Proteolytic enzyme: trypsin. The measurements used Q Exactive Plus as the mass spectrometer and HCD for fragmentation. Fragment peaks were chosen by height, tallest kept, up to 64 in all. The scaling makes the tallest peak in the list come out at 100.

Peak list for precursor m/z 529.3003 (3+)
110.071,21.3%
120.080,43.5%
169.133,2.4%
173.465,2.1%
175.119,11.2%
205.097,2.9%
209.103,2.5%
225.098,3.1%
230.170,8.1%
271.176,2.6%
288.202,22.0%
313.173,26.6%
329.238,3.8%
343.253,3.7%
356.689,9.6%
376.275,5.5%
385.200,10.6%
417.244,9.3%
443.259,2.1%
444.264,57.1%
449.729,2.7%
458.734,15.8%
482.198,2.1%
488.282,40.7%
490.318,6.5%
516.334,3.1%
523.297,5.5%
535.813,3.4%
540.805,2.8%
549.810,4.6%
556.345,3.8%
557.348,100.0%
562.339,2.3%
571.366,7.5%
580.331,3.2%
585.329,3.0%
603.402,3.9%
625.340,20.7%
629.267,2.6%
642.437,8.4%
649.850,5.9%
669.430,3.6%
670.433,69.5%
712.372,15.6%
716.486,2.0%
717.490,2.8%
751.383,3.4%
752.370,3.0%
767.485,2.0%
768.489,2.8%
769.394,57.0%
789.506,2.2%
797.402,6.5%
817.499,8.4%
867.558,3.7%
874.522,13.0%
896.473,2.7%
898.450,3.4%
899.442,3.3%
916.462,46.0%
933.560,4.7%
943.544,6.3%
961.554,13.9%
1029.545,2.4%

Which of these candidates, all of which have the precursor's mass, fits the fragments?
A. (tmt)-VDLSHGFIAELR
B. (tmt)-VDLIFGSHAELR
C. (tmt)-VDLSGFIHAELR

B, namely (tmt)-VDLIFGSHAELR. Matched b and y ions per candidate: 11 for A, 23 for B and 15 for C.

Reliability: 0.99
Annotated peaks:
175.12,y1
288.20,y2
417.24,y3
488.28,y4
625.34,y5
313.17,y5(2+)
712.37,y6
356.69,y6(2+)
769.39,y7
385.20,y7(2+)
916.46,y8
458.73,y8(2+)
1029.55,y9
329.24,b1
444.26,b2
557.35,b3
670.43,b4
817.50,b5
874.52,b6
961.55,b7
549.81,b8(2+)
585.33,b9(2+)
649.85,b10(2+)
271.18,y2-17
751.38,y7-18
752.37,y7-17
898.45,y8-18
899.44,y8-17
449.73,y8-18(2+)
943.54,b7-18
540.81,b8-18(2+)
642.44,a4
789.51,a5
933.56,a7
523.30,precursor-18(3+)
205.10,internal FG
209.10,internal HA
225.10,internal SH
110.07,imm. H
120.08,imm. F
230.17,tag ion